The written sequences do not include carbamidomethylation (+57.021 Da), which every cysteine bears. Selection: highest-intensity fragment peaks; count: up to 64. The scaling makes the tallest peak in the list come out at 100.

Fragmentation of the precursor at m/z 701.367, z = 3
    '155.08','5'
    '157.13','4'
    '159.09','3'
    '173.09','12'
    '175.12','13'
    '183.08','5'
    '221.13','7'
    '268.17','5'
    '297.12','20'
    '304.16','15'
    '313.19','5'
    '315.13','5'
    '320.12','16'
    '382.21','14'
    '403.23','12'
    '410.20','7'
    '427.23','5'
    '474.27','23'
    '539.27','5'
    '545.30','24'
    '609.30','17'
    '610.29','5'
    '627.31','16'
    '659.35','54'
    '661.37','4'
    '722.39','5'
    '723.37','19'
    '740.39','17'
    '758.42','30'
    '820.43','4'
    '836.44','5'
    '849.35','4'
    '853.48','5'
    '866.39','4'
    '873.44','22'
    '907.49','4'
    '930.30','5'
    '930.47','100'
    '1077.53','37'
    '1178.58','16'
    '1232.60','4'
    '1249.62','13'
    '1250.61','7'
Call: EANIQALIATFGDVNAAVER
Reliability: 0.99
Next best: -
Modifications: none | Formula: C91H148N26O31 | Bonds covered: 15 of 19 | Observed mass: 2101.079 Da | Stretches of unproven order: E1-N3, I4-A6
Peak annotations:
  930.47 y9
  659.35 y6
  1077.53 y10
  758.42 y7
  545.30 y5
  474.27 y4
  873.44 y8
  297.12 b3-18
  723.37 b7-17
  740.39 b7
  609.30 b6-18
  1178.58 y11
  320.12 int. FGD
  627.31 b6
  304.16 y2
  1249.62 y12
  175.12 y1
  173.09 a2
  403.23 y3
  410.20 b4-18
  836.44 b8-17
  427.23 int. ANIQ
  539.27 y10^2+
  853.48 b8
  315.13 b3
  610.29 b6-17
  722.39 b7-18
  183.08 b2-18
  313.19 int. IQA
  1232.60 y12-17
  907.49 b9-17

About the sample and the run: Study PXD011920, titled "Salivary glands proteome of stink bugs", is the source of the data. Sample conditions: material: salivary glands (mature females); extract: soluble protein, trypsin digest. Proteolysis was carried out with trypsin. Mass spectrometer: Q Exactive Plus.